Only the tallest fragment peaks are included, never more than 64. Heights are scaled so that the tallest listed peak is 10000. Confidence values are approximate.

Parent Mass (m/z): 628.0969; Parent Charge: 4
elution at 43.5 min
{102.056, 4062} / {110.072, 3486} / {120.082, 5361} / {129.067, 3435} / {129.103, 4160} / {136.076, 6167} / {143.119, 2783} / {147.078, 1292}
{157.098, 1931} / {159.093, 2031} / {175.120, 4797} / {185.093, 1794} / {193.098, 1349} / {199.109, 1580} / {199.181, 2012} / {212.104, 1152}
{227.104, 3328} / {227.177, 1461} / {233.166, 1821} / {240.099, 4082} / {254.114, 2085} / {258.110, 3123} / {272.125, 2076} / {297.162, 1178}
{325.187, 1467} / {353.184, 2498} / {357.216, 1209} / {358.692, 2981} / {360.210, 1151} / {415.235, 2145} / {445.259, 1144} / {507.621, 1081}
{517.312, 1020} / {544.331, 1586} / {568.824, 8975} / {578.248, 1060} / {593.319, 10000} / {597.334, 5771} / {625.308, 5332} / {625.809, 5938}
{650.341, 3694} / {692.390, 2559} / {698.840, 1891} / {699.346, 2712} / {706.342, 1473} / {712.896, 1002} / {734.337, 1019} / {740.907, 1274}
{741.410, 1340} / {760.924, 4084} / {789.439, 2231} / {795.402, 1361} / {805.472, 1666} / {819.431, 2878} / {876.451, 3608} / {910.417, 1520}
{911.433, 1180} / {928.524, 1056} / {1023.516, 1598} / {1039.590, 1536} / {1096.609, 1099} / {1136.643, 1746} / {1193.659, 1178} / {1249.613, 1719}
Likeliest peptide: IKLDGYELPSSLPPH(+57.02)LVPPSHR [unlikely, 15%]; IK(+57.02)LDGYELPSSLPPHLVPPSHR [unlikely, 5%]; (+57.02)-IKLDGYELPSSLPPHLVPPSHR [unlikely, 5%]; IKLDGYE(+57.02)LPSSLPPHLVPPSHR [unlikely, 5%]
Too few site-determining ions to place the modification firmly.
Neutral mass: 2508.358 Da
Peaks accounted for, assuming the first: 175.12 = y1 | 593.32 = y5 | 297.16 = y5 2+ | 692.39 = y6 | 805.47 = y7 | 1096.61 = y9 | 1193.66 = y10 | 597.33 = y10 2+ | 740.91 = y13 2+ | 789.44 = y14 2+ | 819.43 = b7 | 650.34 = b12-NH3 2+ | 254.11 = PSS-H2O internal | 272.13 = PSS internal | 357.22 = KLD internal | 102.06 = imm E | 110.07 = imm H | 136.08 = imm Y | 741.41 = y13 2+ M+1

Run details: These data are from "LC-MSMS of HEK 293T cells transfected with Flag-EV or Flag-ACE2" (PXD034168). Organism of origin: Homo sapiens. The sample: strain: HEK293T; material: cell lysate; genotype: Flag empty vector; treatment: bait: none (Flag empty vector control); extract: anti-FLAG M2 immunoprecipitation, whole gel lane. The protease used was trypsin. For these measurements the instrument was Q Exactive HF and fragmentation was done by HCD.